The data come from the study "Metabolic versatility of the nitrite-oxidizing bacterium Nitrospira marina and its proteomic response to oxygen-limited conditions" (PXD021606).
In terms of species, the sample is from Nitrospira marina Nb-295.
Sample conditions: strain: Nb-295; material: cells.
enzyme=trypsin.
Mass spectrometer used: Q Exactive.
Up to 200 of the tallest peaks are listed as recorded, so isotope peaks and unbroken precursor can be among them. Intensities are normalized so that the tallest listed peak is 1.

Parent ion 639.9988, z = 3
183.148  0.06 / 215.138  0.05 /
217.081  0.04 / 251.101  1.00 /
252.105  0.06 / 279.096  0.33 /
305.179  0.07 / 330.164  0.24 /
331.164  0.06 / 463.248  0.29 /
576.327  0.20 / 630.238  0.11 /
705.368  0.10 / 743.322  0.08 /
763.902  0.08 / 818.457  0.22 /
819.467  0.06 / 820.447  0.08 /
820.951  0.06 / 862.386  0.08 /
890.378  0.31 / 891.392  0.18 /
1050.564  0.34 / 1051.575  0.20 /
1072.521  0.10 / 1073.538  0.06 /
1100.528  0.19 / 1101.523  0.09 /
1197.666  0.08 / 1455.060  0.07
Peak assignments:
- 305.179: y3
- 463.248: y5
- 576.327: y6
- 705.368: y7
- 818.457: y8
- 763.902: y14^2
- 820.447: y15^2
- 279.096: b2
- 630.238: b5
- 743.322: b6
- 890.378: b7
- 1100.528: b9
- 251.101: a2
- 862.386: a7
- 1072.521: a9
- 215.138: int. LT
- 252.105: a2 iso1
- 819.467: y8 iso1
- 820.951: y15^2 iso1
- 1101.523: b9 iso1
Assignment: DYLTDLFPILEIGTSAK plus a sodium ion in place of a proton (+21.982 Da), site not determined
Certainty: high